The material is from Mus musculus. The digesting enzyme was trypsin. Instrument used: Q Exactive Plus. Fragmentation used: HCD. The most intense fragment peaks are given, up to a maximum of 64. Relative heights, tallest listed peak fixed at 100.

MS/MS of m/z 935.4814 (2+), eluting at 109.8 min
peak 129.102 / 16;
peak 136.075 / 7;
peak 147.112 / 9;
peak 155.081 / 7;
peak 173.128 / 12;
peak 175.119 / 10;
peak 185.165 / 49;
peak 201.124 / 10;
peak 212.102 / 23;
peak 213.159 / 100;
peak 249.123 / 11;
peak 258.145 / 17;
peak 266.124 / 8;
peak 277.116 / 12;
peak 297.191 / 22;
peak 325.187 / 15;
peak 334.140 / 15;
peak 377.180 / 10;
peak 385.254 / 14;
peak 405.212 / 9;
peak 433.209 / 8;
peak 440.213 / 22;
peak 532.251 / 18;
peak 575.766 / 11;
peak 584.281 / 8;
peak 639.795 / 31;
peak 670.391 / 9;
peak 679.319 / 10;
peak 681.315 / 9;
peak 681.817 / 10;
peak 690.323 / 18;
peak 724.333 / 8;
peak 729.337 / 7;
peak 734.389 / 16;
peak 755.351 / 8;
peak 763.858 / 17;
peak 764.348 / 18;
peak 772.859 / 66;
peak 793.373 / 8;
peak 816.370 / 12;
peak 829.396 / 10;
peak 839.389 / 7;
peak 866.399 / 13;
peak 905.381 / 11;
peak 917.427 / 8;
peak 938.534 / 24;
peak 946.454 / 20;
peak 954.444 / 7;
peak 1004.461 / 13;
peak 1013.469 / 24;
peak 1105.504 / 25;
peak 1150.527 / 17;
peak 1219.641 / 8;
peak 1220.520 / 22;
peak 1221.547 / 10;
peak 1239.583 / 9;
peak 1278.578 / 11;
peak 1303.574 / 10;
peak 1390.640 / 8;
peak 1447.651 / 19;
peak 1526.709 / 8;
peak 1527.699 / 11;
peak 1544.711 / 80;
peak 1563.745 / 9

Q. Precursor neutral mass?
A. 1868.948 Da, where the mass equals 2 times (m/z − 1.00728).

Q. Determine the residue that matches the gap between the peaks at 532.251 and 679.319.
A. They sit 147.068 apart, and that matches phenylalanine (F) (residue mass 147.068).

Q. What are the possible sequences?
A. LVIPGGIDTSTHFHQTF
Match confidence: secure, 99%

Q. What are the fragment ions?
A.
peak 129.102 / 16 [none];
peak 136.075 / 7 [none];
peak 147.112 / 9 [none];
peak 155.081 / 7 [internal-PG];
peak 173.128 / 12 [none];
peak 175.119 / 10 [none];
peak 185.165 / 49 [a2];
peak 201.124 / 10 [none];
peak 212.102 / 23 [internal-PGG];
peak 213.159 / 100 [b2];
peak 249.123 / 11 [y2-H2O];
peak 258.145 / 17 [none];
peak 266.124 / 8 [internal-HQ];
peak 277.116 / 12 [none];
peak 297.191 / 22 [none];
peak 325.187 / 15 [internal-IPGG];
peak 334.140 / 15 [none];
peak 377.180 / 10 [y3-H2O];
peak 385.254 / 14 [none];
peak 405.212 / 9 [none];
peak 433.209 / 8 [none];
peak 440.213 / 22 [internal-PGGID];
peak 532.251 / 18 [y4];
peak 575.766 / 11 [none];
peak 584.281 / 8 [none];
peak 639.795 / 31 [none];
peak 670.391 / 9 [none];
peak 679.319 / 10 [y5];
peak 681.315 / 9 [none];
peak 681.817 / 10 [none];
peak 690.323 / 18 [none];
peak 724.333 / 8 [y13++];
peak 729.337 / 7 [none];
peak 734.389 / 16 [none];
peak 755.351 / 8 [none];
peak 763.858 / 17 [y14-H2O++];
peak 764.348 / 18 [y14-NH3++];
peak 772.859 / 66 [y14++];
peak 793.373 / 8 [none];
peak 816.370 / 12 [y6];
peak 829.396 / 10 [y15++];
peak 839.389 / 7 [none];
peak 866.399 / 13 [none];
peak 905.381 / 11 [none];
peak 917.427 / 8 [y7];
peak 938.534 / 24 [none];
peak 946.454 / 20 [none];
peak 954.444 / 7 [none];
peak 1004.461 / 13 [y8];
peak 1013.469 / 24 [none];
peak 1105.504 / 25 [y9];
peak 1150.527 / 17 [none];
peak 1219.641 / 8 [none];
peak 1220.520 / 22 [y10];
peak 1221.547 / 10 [none];
peak 1239.583 / 9 [none];
peak 1278.578 / 11 [none];
peak 1303.574 / 10 [none];
peak 1390.640 / 8 [y12];
peak 1447.651 / 19 [y13];
peak 1526.709 / 8 [y14-H2O];
peak 1527.699 / 11 [none];
peak 1544.711 / 80 [y14];
peak 1563.745 / 9 [none]